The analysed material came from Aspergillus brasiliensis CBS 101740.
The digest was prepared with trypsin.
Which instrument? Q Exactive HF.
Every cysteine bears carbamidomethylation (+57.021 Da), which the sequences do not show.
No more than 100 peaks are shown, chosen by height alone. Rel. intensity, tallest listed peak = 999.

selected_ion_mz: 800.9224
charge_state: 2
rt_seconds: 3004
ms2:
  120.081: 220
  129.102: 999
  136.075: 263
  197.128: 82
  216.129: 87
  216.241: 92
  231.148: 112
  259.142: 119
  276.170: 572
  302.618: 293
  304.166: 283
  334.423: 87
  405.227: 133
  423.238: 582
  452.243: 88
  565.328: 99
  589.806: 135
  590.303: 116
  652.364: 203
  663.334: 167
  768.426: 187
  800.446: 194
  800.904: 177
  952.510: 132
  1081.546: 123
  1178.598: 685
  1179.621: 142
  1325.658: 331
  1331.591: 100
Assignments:
m/z 120.08: imm(F)
m/z 129.10: y1-H2O
m/z 136.08: imm(Y)
m/z 259.14: b2-NH3
m/z 276.17: b2
m/z 405.23: b3-H2O
m/z 423.24: b3
m/z 452.24: y4
m/z 565.33: y5
m/z 589.81: y11 2+
m/z 590.30: y11 2+ isotope
m/z 652.36: y6
m/z 663.33: y12 2+
m/z 952.51: y9
m/z 1081.55: y10
m/z 1178.60: y11
m/z 1325.66: y12
Candidate peptides:
  FKFPENSVSLYAAK, 0.99
Modifications: none
Calculated monoisotopic mass: 1599.8297 Da
Intensity explained: 73%
Cleavages seen: 7 of 13
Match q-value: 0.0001
Protein match: 40S ribosomal protein S3 (ASPBRDRAFT_155391, A0A1L9UFR2)
Location: 80-93
Taxon: Aspergillus brasiliensis
Measured neutral mass: 1599.830 Da
Order taken from the database: F1-K2, N6-V8, Y11-K14